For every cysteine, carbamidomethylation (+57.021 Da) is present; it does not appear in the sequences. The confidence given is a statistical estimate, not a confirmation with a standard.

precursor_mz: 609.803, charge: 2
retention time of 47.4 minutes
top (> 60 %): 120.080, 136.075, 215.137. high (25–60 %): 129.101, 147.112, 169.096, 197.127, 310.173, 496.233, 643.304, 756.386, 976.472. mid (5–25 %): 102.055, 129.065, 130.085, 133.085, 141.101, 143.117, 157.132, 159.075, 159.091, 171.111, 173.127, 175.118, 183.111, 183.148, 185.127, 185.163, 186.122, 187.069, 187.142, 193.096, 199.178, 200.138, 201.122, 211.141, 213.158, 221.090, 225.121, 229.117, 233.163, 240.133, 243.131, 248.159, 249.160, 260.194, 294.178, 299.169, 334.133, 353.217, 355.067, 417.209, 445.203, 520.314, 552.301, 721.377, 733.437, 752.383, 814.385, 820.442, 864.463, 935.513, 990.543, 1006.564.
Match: EIGYLFGQ[+0.9840]YK
How sure: high
Intensity explained: 57%
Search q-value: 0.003
Order taken from the database: E1-I2, G3-Y4, G7-Q8
Assignments:
a1	102.055
immonium F	120.080
y1-H2O	129.101
y1-NH3	130.085
immonium Y	136.075
int. IG-CO	143.117
y1	147.112
int. GQ[+0.9840]-CO	159.075
int. IG	171.111
int. GQ[+0.9840]	187.069
int. GY-CO	193.096
a2	215.137
int. GY	221.090
b2-H2O	225.121
b2	243.131
y2	310.173
b4-H2O	445.203
y4	496.233
y5	643.304
y6	756.386
y8	976.472

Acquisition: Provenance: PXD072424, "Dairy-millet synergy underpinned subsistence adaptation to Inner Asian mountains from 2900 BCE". Sample details: organism: Homo sapiens; material: dental calculus; extract: EDTA demineralization, FASP tryptic digest. Digestion of the proteins employed trypsin. Run on Q Exactive HF.